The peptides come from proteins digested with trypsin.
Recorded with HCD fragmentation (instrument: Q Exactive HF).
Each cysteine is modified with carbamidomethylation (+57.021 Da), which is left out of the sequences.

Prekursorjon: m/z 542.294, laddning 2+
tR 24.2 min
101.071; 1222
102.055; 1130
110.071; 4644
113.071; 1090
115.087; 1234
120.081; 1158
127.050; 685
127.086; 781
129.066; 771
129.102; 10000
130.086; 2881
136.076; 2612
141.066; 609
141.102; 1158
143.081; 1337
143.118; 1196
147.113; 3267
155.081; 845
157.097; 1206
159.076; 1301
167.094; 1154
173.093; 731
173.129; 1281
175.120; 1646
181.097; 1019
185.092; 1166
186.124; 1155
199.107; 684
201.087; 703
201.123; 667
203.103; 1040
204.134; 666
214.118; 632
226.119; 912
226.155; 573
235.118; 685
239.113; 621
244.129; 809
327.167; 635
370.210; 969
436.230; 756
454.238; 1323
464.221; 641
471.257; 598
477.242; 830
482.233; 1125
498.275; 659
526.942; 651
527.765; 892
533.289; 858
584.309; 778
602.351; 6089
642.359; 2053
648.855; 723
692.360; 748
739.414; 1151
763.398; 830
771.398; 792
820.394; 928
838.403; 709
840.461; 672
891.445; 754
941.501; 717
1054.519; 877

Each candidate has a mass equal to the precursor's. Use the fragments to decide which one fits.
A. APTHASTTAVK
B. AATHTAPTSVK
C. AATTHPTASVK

Option C. Count of matched b and y ions: 2 for A, 9 for B and 11 for C.

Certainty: very high
Annotation: {"y1-18": 129.102, "y6": 602.351, "immonium H": 110.071, "y1": 147.113, "y1-17": 130.086, "b2": 143.081, "a5": 454.238, "a2": 115.087, "y7": 739.414, "b5": 482.233, "y7^2": 370.210, "b9-18": 820.394, "b3-18": 226.119, "precursor-18^2": 533.289, "b3": 244.129, "y9": 941.501, "b9": 838.403, "y8": 840.461, "b5-18": 464.221, "b4-18": 327.167, "y9^2": 471.257}